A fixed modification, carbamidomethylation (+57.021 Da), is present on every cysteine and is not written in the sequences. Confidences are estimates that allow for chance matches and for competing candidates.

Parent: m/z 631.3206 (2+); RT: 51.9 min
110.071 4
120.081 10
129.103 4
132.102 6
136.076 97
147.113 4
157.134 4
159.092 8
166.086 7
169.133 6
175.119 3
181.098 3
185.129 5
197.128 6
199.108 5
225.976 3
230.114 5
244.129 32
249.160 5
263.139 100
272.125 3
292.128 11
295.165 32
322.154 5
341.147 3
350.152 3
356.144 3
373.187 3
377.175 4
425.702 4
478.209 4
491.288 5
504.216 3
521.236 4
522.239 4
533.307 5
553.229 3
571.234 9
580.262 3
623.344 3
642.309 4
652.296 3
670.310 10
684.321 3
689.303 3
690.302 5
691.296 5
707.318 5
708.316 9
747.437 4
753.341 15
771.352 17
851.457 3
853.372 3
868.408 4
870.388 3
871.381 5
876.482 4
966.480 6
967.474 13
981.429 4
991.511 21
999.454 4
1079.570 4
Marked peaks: Y immonium at 136.076; y2 at 295.165; b8 at 771.352; b8-H2O at 753.341; b10 at 967.474; b7 at 670.310; b6 at 571.234; y1 at 132.102; y4 at 491.288; a7 at 642.309; b9 at 868.408; b6-H2O at 553.229; int PEE at 356.144; b7-H2O at 652.296
Putative peptide: SPEEGAVTPVYL (0.99)
Mods: none
Calculated monoisotopic mass: 1260.6238 Da
Explained intensity: 38%
Bond coverage: 6 of 11
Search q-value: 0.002
Neutral mass: 1260.627 Da
Peptide ends: one end was not made by the enzyme

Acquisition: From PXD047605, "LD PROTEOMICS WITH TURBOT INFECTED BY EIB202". The analysed material came from Scophthalmus maximus. Recorded for this sample: material: liver lipid droplets; time: 48 hours post-injection; treatment: PBS injection (control). The peptides result from digestion with trypsin. Fragment spectra were generated by HCD and measured on Q Exactive HF.